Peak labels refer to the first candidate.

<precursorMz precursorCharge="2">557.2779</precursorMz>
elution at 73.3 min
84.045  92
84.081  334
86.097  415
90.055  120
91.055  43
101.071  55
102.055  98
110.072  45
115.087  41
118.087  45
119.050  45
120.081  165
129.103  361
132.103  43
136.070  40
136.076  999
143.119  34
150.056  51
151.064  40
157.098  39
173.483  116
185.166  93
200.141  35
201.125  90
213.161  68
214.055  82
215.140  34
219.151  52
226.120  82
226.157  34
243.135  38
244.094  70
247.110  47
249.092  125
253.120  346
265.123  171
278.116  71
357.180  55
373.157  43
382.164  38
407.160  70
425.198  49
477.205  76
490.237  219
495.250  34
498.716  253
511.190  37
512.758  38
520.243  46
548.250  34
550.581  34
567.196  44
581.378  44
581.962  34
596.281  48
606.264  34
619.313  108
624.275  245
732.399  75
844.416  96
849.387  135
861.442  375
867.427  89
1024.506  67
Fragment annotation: {"84.045": "immonium E-H2O", "86.097": "immonium L/I", "90.055": "y1", "102.055": "immonium E", "136.076": "immonium Y", "185.166": "a2", "213.161": "b2", "215.140": "internal-EI-CO", "243.135": "internal-EI", "244.094": "internal-NE", "253.120": "y2", "278.116": "internal-YN", "357.180": "internal-NEI", "382.164": "y3", "407.160": "internal-YNE", "495.250": "y4", "520.243": "internal-LYNE", "619.313": "b5", "732.399": "b6", "844.416": "b7-NH3", "861.442": "b7", "1024.506": "b8"}
Ranking:
1. VLYNEIEYA (confident, 98%)
Mods: none
Precursor mass error: +2.0 ppm
Share of listed intensity explained: 48%
Bond coverage: 5 of 8
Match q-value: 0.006
Source protein: Msx2-interacting protein (SPEN, Q96T58)
Position in protein: 557-565

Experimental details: The sample comes from Homo sapiens. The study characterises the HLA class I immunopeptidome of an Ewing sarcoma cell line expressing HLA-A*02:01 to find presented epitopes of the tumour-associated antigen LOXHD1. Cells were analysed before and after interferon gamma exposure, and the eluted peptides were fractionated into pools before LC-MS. Experimental condition: run type: fraction series; strain: SK-N-MC expressing HLA-A*02:01; material: cells; health: Ewing sarcoma; treatment: interferon gamma; dose: 100 IU/mL; time: 24 h; extract: HLA class I peptides (bb7.2 immunoprecipitation); fraction: 9. The analysis was done without digesting the sample with a protease. Setup: Orbitrap Fusion, HCD.